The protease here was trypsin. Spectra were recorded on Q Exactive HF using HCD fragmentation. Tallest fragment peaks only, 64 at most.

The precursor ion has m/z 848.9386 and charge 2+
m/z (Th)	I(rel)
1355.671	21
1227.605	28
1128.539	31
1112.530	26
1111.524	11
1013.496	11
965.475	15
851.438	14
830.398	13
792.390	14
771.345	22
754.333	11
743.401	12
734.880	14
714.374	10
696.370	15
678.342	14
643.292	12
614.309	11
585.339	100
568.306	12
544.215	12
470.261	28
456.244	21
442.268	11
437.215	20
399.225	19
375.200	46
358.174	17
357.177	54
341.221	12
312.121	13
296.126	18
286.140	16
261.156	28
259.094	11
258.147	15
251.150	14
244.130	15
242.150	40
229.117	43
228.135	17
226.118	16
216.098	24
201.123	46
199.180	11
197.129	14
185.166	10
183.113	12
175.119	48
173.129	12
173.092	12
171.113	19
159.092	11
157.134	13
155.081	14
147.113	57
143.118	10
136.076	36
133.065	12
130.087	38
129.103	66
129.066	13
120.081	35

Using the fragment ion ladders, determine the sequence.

Precursor record: m/z 848.9386 | charge 2+ | neutral mass 1695.863 Da.

y ions read from the C-terminal end; the starting point is water plus a proton (19.018):
y1 147.113: +128.095 = K
y2 261.156: +114.043 = N
y3 375.200: +114.044 = N
y5 585.339: +210.139 = a mass that would fit L/I + P
y6 714.374: +129.035 = E
y7 851.438: +137.064 = H
y8 965.475: +114.037 = N
y9 1128.539: +163.064 = Y
y10 1227.605: +99.066 = V
y? 1355.671: +128.066 = a mass that would fit Q, or A + G
From the last y ion to the intact peptide (MH+): 341.20 = an unassigned stretch

b fragments, read from the N-terminus, starting with one proton (1.007):
b2 229.117: +228.110 = a mass that would fit D + L/I, or E + V, or M + P
b4 399.225: +170.108 = a mass that would fit A + V, or G + L/I
b5 470.261: +71.036 = A
b? 1112.530: +642.269 = an unassigned stretch

From b 229.117, y 1355.671 and the neutral mass: 113.09 = L/I
From b 399.225, y 1355.671 and the neutral mass: 57.02 = G

The steps fix [228.110]LGAVYNHE[210.139]NNK, where a mass stands for residues that they leave open. Any L could be I.

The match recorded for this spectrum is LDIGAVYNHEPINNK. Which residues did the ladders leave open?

228.110: LD, 228.111 by calculation
210.139: PI, 210.137 by calculation
The peptide's calculated mass is 1695.858 Da.

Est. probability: 99%
Ion assignments: 147.113 [y1 +K] | 261.156 [y2 +N] | 375.200 [y3 +N] | 585.339 [y5 +PI] | 714.374 [y6 +E] | 851.438 [y7 +H] | 965.475 [y8 +N] | 1128.539 [y9 +Y] | 1227.605 [y10 +V] | 614.309 [y10++] | 1355.671 [y12 +GA] | 678.342 [y12++] | 734.880 [y13++ +I] | 792.390 [y14++ +D] | 229.117 [b2 +LD] | 399.225 [b4 +IG] | 470.261 [b5 +A] | 1112.530 [b10] | 129.103 [y1-H2O] | 130.087 [y1-NH3] | 244.130 [y2-NH3] | 358.174 [y3-NH3] | 568.306 [y5-NH3] | 696.370 [y6-H2O] | 1111.524 [y9-NH3] | 201.123 [a2] | 442.268 [a5] | 129.066 [int GA] | 143.118 [int IG-CO] | 171.113 [int IG] | 228.135 [int IN] | 242.150 [int IGA] | 286.140 [int DIG] | 341.221 [int IGAV] | 357.177 [int DIGA] | 544.215 [int YNHE] | 136.076 [immonium Y]